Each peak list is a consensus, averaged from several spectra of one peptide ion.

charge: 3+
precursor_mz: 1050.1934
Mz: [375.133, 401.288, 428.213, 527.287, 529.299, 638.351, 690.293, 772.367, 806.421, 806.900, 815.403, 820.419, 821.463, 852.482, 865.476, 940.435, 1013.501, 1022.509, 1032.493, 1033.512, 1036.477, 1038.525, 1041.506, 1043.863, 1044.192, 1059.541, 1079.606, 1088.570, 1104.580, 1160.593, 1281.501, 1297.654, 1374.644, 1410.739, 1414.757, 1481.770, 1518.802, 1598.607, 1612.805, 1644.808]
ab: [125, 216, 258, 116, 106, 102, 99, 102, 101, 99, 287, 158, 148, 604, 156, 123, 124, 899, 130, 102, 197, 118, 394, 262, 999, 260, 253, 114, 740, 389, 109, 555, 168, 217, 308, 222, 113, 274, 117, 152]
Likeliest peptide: QLN(deam)VFEGERVERGDVISDGPEAPHDILR
Conf.: about even, 45%
Lower-ranked matches: Q(deam)LNVFEGERVERGDVISDGPEAPHDILR (less likely, 10%)
Localization is not certain.
Marked peaks for the first candidate: 401.288 (y3); 821.463 (y7); 1044.192 (precursor-H2O³⁺); 1104.580 (y10); 1374.644 (b25²⁺); 1518.802 (y14)

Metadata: Sample: Escherichia coli. How were the ions fragmented? By HCD.